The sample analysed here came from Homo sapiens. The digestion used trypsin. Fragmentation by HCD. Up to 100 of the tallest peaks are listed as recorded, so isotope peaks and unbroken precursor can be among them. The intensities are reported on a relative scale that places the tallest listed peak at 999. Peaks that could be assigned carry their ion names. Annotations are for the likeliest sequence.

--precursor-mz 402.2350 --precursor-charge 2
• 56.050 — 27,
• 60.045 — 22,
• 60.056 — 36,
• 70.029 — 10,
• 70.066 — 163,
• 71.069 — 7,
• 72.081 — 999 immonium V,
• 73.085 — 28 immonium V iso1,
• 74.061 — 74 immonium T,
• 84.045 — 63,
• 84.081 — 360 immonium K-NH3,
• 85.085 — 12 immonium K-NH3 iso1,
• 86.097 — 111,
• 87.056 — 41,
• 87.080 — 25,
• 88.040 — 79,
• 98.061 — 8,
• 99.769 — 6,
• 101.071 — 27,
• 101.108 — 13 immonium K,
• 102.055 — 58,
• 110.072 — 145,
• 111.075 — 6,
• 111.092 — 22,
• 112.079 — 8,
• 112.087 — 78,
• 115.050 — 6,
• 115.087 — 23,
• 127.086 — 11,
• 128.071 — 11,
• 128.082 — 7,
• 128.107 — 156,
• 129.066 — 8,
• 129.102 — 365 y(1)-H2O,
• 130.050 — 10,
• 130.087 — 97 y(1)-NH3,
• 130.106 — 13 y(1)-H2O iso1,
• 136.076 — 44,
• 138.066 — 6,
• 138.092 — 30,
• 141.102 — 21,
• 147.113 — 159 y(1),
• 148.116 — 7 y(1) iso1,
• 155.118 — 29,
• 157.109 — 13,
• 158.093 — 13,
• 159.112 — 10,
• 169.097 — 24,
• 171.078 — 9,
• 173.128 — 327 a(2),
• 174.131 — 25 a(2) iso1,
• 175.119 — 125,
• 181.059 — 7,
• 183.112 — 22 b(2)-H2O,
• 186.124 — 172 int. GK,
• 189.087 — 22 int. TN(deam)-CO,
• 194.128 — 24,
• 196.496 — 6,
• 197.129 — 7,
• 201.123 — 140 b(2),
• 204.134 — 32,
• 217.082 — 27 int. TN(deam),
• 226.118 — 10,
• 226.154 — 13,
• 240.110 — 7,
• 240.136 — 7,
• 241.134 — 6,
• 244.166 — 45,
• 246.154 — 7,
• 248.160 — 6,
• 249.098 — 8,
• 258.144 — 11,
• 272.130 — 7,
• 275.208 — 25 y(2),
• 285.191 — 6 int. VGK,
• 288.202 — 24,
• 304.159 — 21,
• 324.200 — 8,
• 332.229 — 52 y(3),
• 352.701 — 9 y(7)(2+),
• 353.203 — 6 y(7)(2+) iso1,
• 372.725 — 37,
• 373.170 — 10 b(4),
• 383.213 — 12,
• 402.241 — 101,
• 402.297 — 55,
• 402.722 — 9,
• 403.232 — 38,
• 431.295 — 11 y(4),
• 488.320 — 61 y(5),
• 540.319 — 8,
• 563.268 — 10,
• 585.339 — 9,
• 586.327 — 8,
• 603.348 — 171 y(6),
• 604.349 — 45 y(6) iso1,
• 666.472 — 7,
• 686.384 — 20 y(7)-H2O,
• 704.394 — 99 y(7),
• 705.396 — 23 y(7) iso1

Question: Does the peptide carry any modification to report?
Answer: Modified: yes (deamidation on N3).

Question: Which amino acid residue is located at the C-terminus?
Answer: It is lysine (K).

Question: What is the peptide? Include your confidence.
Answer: VTN(deam)GVGKK
Chance of being right: 99%

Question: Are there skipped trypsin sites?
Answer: Missed sites: 1, after K7.

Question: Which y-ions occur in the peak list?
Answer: y1, y2, y3, y4, y5, y6 and y7.

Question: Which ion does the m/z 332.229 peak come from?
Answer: m/z 332.229 is identified as y(3), representing the last 3 residues (GKK), charge 1+.

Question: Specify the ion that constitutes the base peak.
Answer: It is immonium V at m/z 72.081: the immonium ion of valine.